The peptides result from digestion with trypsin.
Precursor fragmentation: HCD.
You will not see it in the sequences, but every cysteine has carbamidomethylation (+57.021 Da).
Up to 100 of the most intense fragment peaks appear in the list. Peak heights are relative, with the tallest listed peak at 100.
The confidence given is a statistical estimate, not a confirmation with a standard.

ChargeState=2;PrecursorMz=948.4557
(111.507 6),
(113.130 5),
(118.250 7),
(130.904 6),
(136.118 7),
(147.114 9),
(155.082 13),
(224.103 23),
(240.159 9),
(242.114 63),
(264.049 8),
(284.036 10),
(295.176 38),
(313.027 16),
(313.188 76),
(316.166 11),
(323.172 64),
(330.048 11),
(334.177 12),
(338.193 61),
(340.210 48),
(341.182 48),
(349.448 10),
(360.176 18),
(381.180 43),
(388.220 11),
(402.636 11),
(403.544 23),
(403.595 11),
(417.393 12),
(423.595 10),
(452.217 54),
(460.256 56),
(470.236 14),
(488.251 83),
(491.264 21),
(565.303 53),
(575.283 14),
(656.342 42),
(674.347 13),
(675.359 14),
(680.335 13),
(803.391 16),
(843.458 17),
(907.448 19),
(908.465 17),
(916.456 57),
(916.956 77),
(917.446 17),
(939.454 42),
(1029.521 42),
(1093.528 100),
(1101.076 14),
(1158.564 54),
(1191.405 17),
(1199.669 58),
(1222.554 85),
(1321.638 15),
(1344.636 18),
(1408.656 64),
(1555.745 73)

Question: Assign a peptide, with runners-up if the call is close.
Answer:
1) PGSVFSVEGENLDLAM(ox)SK	near certain

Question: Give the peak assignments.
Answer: 147.114 y1, 155.082 b2, 224.103 b3-18, 242.114 b3, 313.188 a4, 316.166 internal SVF-18, 323.172 b4-18, 334.177 internal SVF, 341.182 b4, 381.180 y3, 388.220 y4-64, 452.217 y4, 460.256 a5, 470.236 b5-18, 488.251 b5, 565.303 y5, 575.283 b6, 656.342 b7-18, 674.347 b7, 680.335 y6, 803.391 b8, 843.458 y8-64, 907.448 y8, 916.456 precursor-64^2+, 916.956 precursor-64^2+ M+1, 939.454 precursor-18^2+, 1029.521 y10-64, 1093.528 y10, 1158.564 y11-64, 1222.554 y11, 1321.638 y12, 1408.656 y13, 1555.745 y14

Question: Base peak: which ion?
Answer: The peak at m/z 1093.528 is assigned to y10, which represents the last 10 residues (GENLDLAMSK), charge 1+.

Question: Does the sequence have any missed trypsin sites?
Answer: None.